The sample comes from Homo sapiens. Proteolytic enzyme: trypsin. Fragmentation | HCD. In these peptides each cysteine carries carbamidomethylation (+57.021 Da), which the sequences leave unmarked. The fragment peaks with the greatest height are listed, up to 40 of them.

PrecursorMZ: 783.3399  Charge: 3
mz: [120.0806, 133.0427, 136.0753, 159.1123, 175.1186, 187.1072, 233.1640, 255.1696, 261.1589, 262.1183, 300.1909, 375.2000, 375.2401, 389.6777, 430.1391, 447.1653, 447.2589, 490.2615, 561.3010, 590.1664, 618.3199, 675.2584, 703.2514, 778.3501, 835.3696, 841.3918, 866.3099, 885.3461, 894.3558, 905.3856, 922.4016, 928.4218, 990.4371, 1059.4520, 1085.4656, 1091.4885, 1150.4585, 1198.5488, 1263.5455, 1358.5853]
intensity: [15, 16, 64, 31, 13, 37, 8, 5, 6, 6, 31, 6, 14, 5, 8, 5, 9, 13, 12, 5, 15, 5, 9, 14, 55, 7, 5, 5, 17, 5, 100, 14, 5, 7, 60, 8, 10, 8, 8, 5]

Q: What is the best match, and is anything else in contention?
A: SVLFNPDGCCLYSGCQDSLR (very strong, 99%)

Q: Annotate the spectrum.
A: 175.1186 = y1+, 490.2615 = y4+, 618.3199 = y5+, 778.3501 = y6+, 389.6777 = y6++, 835.3696 = y7+, 922.4016 = y8+, 1085.4656 = y9+, 1198.5488 = y10+, 1358.5853 = y11+, 894.3558 = y15++, 187.1072 = b2+, 300.1909 = b3+, 447.2589 = b4+, 561.3010 = b5+, 990.4371 = b9+, 1150.4585 = b10+, 1263.5455 = b11+, 885.3461 = y15-H2O++, 159.1123 = a2+, 233.1640 = internal LF-CO, 261.1589 = internal LF, 262.1183 = internal FN, 375.2000 = internal LFN, 430.1391 = internal PDGC, 590.1664 = internal PDGCC, 703.2514 = internal PDGCCL, 120.0806 = imm F, 133.0427 = imm C(cam), 136.0753 = imm Y

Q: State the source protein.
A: Katanin p80 WD40 repeat-containing subunit B1 (KATNB1, Q9BVA0), residues 236 to 255.